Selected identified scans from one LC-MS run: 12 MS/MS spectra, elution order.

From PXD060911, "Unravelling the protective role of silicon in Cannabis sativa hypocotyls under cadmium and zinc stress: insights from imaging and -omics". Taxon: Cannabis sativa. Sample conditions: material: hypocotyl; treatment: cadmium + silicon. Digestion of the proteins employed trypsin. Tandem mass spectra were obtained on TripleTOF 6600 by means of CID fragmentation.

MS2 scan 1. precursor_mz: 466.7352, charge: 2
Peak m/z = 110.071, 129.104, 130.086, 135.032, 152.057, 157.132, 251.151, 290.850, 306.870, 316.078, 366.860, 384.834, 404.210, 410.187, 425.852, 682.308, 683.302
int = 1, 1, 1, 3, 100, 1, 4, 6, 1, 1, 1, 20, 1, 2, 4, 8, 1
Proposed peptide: LHYAASDR
How sure: highly likely, 90%
Other possibilities: none found
Share of listed intensity explained: 9%
Fragment ions:
y6: 682.308
b2: 251.151
y7++: 410.187
immonium H: 110.071

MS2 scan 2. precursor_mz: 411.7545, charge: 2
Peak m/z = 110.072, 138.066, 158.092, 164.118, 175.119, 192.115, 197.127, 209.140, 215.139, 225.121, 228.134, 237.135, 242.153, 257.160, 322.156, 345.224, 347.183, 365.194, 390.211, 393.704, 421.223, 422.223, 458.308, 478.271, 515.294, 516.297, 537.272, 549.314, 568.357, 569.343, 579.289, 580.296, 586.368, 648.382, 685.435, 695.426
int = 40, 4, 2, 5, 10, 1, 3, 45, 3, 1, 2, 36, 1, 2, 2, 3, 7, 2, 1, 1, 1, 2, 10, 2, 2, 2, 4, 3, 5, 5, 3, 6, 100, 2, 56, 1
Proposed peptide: HVQLAVR
How sure: almost certain, 99%
Other possibilities: none found
Share of listed intensity explained: 86%
Fragment ions:
y5: 586.368
y6: 685.435
a2: 209.140
immonium H: 110.072
b2: 237.135
y1: 175.119
y4: 458.308
b3-H2O: 347.183
y5-NH3: 569.343
b5: 549.314
y3: 345.224
y2-NH3: 257.160
b6: 648.382
b3: 365.194
VQ internal: 228.134
y1-NH3: 158.092

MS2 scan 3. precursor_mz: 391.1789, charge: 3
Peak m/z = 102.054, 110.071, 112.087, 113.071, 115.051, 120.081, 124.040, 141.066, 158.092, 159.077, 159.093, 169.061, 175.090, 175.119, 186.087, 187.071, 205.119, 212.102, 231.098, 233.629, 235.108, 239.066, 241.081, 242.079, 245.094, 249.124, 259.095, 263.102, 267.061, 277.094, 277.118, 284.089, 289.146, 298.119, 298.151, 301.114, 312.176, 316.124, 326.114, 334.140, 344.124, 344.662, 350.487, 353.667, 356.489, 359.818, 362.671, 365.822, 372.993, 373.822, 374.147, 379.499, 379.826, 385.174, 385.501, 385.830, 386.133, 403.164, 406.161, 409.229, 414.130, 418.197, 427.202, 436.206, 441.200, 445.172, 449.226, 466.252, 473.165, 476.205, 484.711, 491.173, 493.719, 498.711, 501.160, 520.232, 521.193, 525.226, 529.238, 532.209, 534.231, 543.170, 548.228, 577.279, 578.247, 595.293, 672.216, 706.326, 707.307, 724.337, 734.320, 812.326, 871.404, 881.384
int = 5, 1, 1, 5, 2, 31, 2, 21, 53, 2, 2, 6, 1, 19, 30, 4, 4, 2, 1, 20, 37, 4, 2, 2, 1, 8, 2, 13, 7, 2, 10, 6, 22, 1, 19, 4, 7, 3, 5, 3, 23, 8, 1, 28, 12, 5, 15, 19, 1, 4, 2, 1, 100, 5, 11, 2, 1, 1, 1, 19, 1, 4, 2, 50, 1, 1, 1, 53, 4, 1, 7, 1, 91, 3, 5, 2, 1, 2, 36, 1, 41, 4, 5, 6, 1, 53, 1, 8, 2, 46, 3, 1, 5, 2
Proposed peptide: NADFEEGPHR
How sure: almost certain, 99%
Other possibilities: none found
Share of listed intensity explained: 70%
Fragment ions:
y8++: 493.719
y5: 595.293
y4: 466.252
a2: 158.092
y7++: 436.206
y6: 724.337
DF-CO internal: 235.108
y9++: 529.238
immonium F: 120.081
b2: 186.087
y6-H2O++: 353.667
y5-H2O++: 289.146
y4++: 233.629
y3: 409.229
y1: 175.119
y5++: 298.151
y6++: 362.671
DF internal: 263.102
prec-NH3+++: 385.501
FE internal: 277.118
FE-CO internal: 249.124
y6-H2O: 706.326
y2: 312.176
y8-H2O++: 484.711
y5-H2O: 577.279
b2-NH3: 169.061
b3-NH3: 284.089
y7: 871.404
immonium E: 102.054
prec-H2O+++: 385.174
b3: 301.114
AD internal: 187.071
y3++: 205.119
ADF internal: 334.140
EE internal: 259.095
y9-H2O++: 520.232
EE-H2O internal: 241.081
a2 iso1: 159.093
y6-NH3: 707.307
AD-CO internal: 159.077
y7-H2O++: 427.202
immonium R-NH3: 112.087
FEE internal: 406.161
y4-NH3: 449.226
immonium H: 110.071
EE-CO internal: 231.098

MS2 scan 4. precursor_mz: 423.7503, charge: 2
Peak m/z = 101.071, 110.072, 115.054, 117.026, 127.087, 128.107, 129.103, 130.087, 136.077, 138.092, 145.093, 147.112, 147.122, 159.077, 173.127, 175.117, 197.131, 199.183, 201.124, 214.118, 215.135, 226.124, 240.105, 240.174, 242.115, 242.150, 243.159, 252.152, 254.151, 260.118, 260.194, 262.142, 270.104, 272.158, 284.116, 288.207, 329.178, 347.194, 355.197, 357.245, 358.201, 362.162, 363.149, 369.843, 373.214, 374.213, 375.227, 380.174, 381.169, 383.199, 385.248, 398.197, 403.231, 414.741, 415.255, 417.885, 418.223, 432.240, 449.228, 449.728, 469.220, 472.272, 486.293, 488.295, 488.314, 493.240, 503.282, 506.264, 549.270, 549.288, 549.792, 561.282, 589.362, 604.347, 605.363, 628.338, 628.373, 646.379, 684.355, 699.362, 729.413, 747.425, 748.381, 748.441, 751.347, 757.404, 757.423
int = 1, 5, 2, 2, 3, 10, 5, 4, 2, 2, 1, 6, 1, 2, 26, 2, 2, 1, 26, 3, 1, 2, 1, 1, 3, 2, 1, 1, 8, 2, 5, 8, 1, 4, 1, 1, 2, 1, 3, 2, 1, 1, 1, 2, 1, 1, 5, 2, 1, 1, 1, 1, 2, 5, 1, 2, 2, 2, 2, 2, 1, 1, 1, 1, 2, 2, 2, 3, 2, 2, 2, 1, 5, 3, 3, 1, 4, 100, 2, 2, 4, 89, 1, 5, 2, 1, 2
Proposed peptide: VTGTLIDK
How sure: almost certain, 99%
Other possibilities: none found
Share of listed intensity explained: 67%
Fragment ions:
y6: 646.379
y7: 747.425
a2: 173.127
b2: 201.124
y2: 262.142
y1: 147.112
y5: 589.362
y3: 375.227
prec-H2O++: 414.741
y1-H2O: 129.103
y6-H2O: 628.373
y7-H2O: 729.413
y1-NH3: 130.087
TG internal: 159.077
y4: 488.314
y3-NH3: 358.201
y7++: 374.213
GTLI internal: 385.248
b5: 472.272

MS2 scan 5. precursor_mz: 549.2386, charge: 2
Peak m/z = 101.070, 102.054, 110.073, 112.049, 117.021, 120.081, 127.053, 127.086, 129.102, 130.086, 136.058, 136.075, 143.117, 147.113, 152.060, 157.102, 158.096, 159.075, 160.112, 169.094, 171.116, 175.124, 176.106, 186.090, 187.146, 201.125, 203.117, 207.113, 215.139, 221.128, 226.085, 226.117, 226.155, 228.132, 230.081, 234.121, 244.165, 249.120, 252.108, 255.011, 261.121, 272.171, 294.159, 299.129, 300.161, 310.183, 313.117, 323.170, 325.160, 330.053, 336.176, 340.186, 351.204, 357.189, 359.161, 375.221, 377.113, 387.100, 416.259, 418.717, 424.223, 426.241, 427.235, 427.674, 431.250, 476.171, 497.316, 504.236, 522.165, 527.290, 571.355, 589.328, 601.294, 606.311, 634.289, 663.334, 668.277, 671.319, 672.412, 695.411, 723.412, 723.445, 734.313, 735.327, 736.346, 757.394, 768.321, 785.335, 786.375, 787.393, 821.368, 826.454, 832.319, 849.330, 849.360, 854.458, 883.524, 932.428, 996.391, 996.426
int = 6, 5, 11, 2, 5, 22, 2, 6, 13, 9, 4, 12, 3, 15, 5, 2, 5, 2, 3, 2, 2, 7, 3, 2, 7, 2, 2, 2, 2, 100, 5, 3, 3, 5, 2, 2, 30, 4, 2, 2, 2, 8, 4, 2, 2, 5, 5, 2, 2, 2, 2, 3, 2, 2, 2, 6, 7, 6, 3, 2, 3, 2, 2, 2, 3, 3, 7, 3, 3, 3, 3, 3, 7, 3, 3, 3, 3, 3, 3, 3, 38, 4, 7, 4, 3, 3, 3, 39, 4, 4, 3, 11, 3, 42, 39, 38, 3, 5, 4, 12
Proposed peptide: TFDNM[Oxidation]YYK
How sure: highly likely, 95%
Other possibilities: none found
Share of listed intensity explained: 33%
Fragment ions:
a2: 221.128
y6: 849.330
immonium F: 120.081
y1: 147.113
y1-H2O: 129.102
immonium Y: 136.075
y7: 996.426
y1-NH3: 130.086
y5: 734.313
DNM[Oxidation] internal: 377.113
b2: 249.120
y6-NH3: 832.319

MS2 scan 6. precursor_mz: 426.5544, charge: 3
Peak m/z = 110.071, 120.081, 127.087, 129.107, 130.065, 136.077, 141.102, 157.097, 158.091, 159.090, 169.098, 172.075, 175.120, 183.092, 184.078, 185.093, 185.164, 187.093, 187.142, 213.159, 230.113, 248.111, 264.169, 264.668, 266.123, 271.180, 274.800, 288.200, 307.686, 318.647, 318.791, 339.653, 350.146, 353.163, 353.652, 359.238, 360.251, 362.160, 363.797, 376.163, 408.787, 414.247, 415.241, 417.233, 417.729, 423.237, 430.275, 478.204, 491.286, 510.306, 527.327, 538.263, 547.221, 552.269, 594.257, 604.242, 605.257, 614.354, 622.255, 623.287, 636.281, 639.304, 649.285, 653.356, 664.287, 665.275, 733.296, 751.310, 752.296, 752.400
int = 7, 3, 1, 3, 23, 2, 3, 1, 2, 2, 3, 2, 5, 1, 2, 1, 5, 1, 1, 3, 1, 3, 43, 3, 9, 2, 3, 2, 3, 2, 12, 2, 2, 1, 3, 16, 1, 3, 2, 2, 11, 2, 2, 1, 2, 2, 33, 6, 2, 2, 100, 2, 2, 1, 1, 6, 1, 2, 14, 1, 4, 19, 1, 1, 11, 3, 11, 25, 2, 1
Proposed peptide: GAHPDWSPAAIR
How sure: almost certain, 99%
Other possibilities: none found
Share of listed intensity explained: 65%
Fragment ions:
y5: 527.327
y5++: 264.169
y4: 430.275
b7: 751.310
y3: 359.238
b6: 664.287
b7-H2O: 733.296
b3: 266.123
immonium H: 110.071
b5: 478.204
y1: 175.120
b3-H2O: 248.111
PA internal: 169.098
y6++: 307.686
PA-CO internal: 141.102
y1-NH3: 158.091
b7++: 376.163
immonium W: 159.090
HPD internal: 350.146
y5-NH3: 510.306
y6: 614.354
y2-NH3: 271.180
y2: 288.200
SP internal: 185.093
SP-CO internal: 157.097
b11++: 552.269

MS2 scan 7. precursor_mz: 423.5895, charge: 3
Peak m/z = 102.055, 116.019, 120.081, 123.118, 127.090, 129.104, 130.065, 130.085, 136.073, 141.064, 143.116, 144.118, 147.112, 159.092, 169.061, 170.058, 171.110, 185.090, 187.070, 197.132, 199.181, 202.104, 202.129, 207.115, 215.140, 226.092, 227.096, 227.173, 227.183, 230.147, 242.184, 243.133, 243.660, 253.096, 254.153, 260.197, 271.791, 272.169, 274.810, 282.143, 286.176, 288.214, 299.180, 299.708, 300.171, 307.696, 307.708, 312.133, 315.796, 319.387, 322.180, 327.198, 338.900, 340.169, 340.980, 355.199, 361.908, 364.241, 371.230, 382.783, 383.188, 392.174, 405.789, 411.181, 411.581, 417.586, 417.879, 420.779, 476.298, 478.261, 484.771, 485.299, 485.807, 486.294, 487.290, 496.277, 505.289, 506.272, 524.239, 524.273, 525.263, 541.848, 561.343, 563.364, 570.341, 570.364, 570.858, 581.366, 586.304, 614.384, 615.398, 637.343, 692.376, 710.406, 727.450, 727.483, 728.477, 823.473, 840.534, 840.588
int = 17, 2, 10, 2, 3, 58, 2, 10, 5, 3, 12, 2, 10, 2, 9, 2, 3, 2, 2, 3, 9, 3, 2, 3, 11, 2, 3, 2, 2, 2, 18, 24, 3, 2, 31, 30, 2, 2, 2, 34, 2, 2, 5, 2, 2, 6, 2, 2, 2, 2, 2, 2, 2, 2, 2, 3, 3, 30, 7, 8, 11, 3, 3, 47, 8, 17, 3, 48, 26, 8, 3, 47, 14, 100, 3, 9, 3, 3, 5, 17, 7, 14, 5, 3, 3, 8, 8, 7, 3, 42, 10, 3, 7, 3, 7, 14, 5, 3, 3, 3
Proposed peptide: EGLEILKPELK
How sure: almost certain, 99%
Other possibilities: none found
Share of listed intensity explained: 67%
Fragment ions:
y4: 486.294
y1-H2O: 129.104
y7++: 420.779
b4-H2O: 411.181
y8++: 485.299
y5: 614.384
b3-H2O: 282.143
y2: 260.197
y6++: 364.241
y8-H2O++: 476.298
LE internal: 243.133
a1: 102.055
prec-H2O+++: 417.586
b5-H2O: 524.273
y9++: 541.848
y6: 727.483
LE-CO internal: 215.140
y1-NH3: 130.085
y1: 147.112
b2-H2O: 169.061
b9-H2O++: 496.277
y10++: 570.364
y3-H2O: 371.230
y5++: 307.696
y5-NH3++: 299.180
y10-H2O++: 561.343
KPE internal: 355.199
b9++: 505.289
b6-H2O: 637.343
b2: 187.070

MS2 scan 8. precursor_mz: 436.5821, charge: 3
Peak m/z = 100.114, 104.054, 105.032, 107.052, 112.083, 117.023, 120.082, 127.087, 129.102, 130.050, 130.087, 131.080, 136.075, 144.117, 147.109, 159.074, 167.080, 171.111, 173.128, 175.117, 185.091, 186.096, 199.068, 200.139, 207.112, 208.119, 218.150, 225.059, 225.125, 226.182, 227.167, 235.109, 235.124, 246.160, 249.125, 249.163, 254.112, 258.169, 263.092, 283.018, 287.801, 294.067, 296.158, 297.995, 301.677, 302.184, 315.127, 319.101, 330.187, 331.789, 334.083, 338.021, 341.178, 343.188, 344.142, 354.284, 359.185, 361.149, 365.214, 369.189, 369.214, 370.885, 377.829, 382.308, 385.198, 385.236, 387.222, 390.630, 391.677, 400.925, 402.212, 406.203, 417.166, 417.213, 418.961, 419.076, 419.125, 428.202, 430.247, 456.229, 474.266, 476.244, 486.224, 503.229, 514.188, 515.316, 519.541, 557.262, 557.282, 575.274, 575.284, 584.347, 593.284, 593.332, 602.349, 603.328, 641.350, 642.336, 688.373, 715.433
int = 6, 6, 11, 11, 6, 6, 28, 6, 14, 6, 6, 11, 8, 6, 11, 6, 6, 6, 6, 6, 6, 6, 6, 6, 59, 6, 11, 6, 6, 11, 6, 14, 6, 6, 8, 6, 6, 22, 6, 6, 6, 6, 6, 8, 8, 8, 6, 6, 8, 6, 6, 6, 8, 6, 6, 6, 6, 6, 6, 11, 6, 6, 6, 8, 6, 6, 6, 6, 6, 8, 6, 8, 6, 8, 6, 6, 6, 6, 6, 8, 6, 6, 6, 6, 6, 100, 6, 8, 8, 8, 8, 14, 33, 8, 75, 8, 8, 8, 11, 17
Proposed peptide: SFLSGTISPSLAK
How sure: highly likely, 90%
Other possibilities: none found
Share of listed intensity explained: 45%
Fragment ions:
y5: 515.316
y6: 602.349
a2: 207.112
b6: 593.284
immonium F: 120.082
y7: 715.433
y1-H2O: 129.102
b2: 235.109
y6-H2O: 584.347
y2: 218.150
b7-H2O: 688.373
y6++: 301.677
b3-H2O: 330.187
b4-H2O: 417.213
b6-H2O: 575.284
y1-NH3: 130.087
SP-H2O internal: 167.080
SP internal: 185.091
y2-H2O: 200.139
PSLA internal: 369.214

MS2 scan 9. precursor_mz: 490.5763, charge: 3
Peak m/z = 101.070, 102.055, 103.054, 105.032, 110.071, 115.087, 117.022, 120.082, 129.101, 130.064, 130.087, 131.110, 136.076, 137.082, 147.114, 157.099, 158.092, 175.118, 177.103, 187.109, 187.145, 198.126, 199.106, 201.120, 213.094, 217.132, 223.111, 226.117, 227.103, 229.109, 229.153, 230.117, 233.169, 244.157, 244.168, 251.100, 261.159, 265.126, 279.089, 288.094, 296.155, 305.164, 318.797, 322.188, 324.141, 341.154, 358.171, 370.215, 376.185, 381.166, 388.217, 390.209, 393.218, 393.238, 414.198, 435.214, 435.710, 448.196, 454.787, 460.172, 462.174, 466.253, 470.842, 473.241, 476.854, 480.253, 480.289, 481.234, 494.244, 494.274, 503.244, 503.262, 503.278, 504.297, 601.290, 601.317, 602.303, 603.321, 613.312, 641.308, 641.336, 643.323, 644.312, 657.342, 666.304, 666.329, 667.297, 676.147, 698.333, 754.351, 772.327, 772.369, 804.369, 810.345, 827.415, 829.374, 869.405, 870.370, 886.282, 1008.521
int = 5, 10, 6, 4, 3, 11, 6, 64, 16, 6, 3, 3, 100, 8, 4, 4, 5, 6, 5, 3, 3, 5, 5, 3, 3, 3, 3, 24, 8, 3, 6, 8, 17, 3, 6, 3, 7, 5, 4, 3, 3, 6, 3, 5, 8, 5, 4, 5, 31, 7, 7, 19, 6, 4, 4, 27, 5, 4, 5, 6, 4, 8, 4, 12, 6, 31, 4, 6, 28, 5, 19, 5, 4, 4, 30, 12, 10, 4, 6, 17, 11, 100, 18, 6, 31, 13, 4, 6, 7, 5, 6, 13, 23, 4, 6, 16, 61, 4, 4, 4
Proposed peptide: FLDPQPEYSAFR
How sure: almost certain, 99%
Other possibilities: none found
Share of listed intensity explained: 53%
Fragment ions:
y5: 643.323
immonium Y: 136.076
immonium F: 120.082
y7: 869.405
b3: 376.185
y4: 480.253
b5: 601.290
y7++: 435.214
PQ internal: 226.117
a2: 233.169
y6: 772.369
b4: 473.241
immonium E: 102.055
PE internal: 227.103
b2: 261.159
y1: 175.118
y2-NH3: 305.164
y3: 393.218
immonium Q: 101.070
y1-NH3: 158.092
PE-CO internal: 199.106
y2: 322.188
y6-H2O: 754.351
b3-H2O: 358.171
YS internal: 251.100

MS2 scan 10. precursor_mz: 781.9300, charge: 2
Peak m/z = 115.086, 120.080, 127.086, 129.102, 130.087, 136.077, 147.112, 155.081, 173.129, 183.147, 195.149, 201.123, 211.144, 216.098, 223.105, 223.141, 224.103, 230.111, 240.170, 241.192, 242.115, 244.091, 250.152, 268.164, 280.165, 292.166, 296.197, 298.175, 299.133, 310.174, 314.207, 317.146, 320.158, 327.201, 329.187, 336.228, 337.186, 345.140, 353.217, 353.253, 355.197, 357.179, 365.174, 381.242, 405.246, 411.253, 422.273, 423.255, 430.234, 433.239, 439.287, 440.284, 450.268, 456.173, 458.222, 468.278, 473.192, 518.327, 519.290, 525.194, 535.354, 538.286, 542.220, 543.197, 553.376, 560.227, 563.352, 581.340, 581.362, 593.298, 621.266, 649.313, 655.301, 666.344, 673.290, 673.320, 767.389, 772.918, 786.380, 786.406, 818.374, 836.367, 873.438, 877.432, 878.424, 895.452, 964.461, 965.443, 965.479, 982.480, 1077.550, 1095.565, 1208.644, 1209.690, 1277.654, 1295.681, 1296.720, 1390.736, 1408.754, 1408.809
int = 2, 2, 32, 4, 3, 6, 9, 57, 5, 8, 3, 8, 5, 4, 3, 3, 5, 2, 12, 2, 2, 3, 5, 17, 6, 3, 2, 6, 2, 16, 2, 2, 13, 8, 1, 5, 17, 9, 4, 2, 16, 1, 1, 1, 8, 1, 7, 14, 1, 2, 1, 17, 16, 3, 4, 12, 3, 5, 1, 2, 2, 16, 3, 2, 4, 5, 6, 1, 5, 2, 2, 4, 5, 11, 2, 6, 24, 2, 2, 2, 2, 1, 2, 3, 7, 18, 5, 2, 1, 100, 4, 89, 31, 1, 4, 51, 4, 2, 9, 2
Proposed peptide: GPLSLLSQTQDLYK
How sure: almost certain, 99%
Other possibilities: none found
Share of listed intensity explained: 85%
Fragment ions:
y8: 982.480
y9: 1095.565
b2: 155.081
y11: 1295.681
a2: 127.086
y10: 1208.644
y6: 767.389
y7: 895.452
b4-H2O: 337.186
a5: 440.284
b3: 268.164
y4: 538.286
y2: 310.174
b4: 355.197
b5-H2O: 450.268
y3: 423.255
b5: 468.278
a3: 240.170
y5: 666.344
y1: 147.112
y12: 1408.754
TQD internal: 345.140
LS internal: 201.123
y3-H2O: 405.246
PL-CO internal: 183.147
a4: 327.201
y7-NH3: 878.424
immonium Y: 136.077
PLS internal: 298.175
PLS-H2O internal: 280.165
b6-H2O: 563.352
PL internal: 211.144
b3-H2O: 250.152
y8-H2O: 964.461
b6: 581.362
LS-CO internal: 173.129
y1-H2O: 129.102
y9-H2O: 1077.550
TQDL internal: 458.222
SQ internal: 216.098
y5-NH3: 649.313
y11-H2O: 1277.654
QD internal: 244.091
y7-H2O: 877.432
y2-H2O: 292.166
y1-NH3: 130.087
LSL-H2O internal: 296.197
y8-NH3: 965.443
QT internal: 230.111
SQT internal: 317.146
SQT-H2O internal: 299.133
prec-H2O++: 772.918
LSL internal: 314.207
y12-H2O: 1390.736

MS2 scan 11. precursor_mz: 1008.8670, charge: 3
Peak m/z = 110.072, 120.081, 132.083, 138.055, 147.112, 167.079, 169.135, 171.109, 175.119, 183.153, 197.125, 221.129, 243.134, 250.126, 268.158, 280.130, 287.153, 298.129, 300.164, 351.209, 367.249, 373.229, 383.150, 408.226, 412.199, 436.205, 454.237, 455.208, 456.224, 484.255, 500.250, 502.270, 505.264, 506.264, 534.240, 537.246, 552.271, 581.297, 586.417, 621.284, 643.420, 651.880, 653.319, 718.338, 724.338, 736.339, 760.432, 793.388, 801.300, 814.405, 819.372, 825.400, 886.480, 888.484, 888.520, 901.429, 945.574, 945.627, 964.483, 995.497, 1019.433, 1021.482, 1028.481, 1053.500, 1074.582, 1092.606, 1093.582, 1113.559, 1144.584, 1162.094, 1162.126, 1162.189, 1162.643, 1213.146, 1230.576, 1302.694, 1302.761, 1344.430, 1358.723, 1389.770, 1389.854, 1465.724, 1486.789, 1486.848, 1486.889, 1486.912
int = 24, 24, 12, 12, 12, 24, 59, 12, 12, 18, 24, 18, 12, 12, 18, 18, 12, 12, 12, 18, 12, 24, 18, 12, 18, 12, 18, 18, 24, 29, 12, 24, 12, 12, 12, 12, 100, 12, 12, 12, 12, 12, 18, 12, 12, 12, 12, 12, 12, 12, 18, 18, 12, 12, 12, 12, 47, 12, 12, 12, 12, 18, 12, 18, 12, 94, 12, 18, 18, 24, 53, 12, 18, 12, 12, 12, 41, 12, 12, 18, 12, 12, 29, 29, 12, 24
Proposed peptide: EAPVGFTPPELDPSTPSPIFGGSTGGLLRK
How sure: highly likely, 90%
Other possibilities: none found
Share of listed intensity explained: 24%
Fragment ions:
y11: 1092.606
y23++: 1162.126
y13: 1302.761
y15: 1486.848
immonium F: 120.081
b3-H2O: 280.130
b5: 454.237
PELD internal: 455.208
y14: 1389.770
y1: 147.112
y6: 643.420
y13++: 651.880
y18++: 886.480
y9: 888.520
y11-H2O: 1074.582

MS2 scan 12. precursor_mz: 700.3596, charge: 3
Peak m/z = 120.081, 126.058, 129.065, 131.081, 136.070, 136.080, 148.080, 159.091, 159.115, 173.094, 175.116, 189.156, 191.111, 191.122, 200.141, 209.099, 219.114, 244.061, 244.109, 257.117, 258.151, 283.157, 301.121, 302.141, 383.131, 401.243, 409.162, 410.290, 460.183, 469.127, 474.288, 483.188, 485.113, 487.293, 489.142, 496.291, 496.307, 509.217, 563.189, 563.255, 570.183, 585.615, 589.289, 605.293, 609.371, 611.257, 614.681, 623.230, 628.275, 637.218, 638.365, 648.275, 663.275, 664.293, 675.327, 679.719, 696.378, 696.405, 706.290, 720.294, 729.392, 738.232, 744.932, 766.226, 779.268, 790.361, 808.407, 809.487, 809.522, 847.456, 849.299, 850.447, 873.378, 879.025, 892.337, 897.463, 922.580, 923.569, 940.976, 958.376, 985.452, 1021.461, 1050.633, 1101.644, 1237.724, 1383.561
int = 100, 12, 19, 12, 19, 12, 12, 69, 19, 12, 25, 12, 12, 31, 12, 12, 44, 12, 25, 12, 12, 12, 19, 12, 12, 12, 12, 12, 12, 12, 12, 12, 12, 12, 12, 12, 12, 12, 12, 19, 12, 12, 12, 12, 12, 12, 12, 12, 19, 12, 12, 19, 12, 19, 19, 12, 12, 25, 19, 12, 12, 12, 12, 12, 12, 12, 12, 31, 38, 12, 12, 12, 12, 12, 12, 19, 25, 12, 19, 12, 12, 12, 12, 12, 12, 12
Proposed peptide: AFEGWGTNEGQIISILAHR
How sure: almost certain, 99%
Other possibilities: none found
Share of listed intensity explained: 28%
Fragment ions:
immonium F: 120.081
immonium W: 159.091
b2: 219.114
y7: 809.487
y1: 175.116
y6: 696.405
y8: 922.580
b6: 648.275
y17++: 940.976
y2-NH3++: 148.080
y4: 496.307
y5: 609.371
y9: 1050.633